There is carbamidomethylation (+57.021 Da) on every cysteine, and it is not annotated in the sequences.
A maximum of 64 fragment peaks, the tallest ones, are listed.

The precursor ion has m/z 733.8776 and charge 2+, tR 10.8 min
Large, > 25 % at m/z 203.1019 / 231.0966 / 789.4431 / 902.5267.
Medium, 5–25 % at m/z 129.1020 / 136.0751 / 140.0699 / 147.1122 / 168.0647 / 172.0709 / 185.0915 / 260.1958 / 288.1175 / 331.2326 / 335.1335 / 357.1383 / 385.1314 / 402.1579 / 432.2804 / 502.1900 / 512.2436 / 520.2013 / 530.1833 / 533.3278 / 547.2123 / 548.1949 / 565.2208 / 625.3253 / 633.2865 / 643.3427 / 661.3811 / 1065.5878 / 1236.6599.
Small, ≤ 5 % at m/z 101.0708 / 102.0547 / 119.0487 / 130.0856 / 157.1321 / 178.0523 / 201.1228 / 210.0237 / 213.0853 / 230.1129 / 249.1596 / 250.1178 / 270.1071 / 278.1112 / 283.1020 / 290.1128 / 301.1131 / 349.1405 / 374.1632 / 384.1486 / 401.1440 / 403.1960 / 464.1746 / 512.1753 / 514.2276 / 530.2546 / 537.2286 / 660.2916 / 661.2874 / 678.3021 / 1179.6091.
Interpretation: TEGNYIGAQTTALK, probability 0.99
Mods: none | Molecular formula: C63H103N17O23 | Bonds covered: 11 of 13 | From protein: SH3 domain-containing protein (docD, Q54PB7) | Species: Dictyostelium discoideum | Precursor neutral mass: 1465.741 Da
Ion assignments: 101.0708 = imm Q; 102.0547 = imm E; 129.1020 = y1-18; 130.0856 = y1-17; 136.0751 = imm Y; 147.1122 = y1; 172.0709 = internal GN; 203.1019 = a2; 213.0853 = b2-18; 230.1129 = internal QT; 231.0966 = b2; 250.1178 = internal NY-28; 260.1958 = y2; 270.1071 = b3-18; 278.1112 = internal NY; 283.1020 = internal EGN-18; 288.1175 = b3; 301.1131 = internal EGN; 331.2326 = y3; 335.1335 = internal GNY; 374.1632 = a4; 384.1486 = b4-18; 385.1314 = b4-17; 402.1579 = b4; 432.2804 = y4; 464.1746 = internal EGNY; 533.3278 = y5; 537.2286 = a5; 547.2123 = b5-18; 548.1949 = b5-17; 565.2208 = b5; 660.2916 = b6-18; 661.3811 = y6; 678.3021 = b6; 789.4431 = y8; 902.5267 = y9; 1065.5878 = y10; 1236.6599 = y12

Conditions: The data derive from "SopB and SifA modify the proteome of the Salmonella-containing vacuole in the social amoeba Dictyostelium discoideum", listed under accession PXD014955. The study's record names Dictyostelium discoideum and Salmonella enterica subsp. enterica serovar Typhimurium str. 14028S. Vacuole-enriched fractions run on NuPAGE 4-12% gel, each lane cut into 10 slices, reduced, alkylated, in-gel trypsin digestion, C18 desalting; nano-LC (EASY-nLC 1000, 15 cm C18, 30 min gradient) on Q Exactive Plus, DDA top-10 HCD. Sample conditions: fraction: gel slice 2. Proteolytic enzyme: trypsin. Fragmentation | HCD.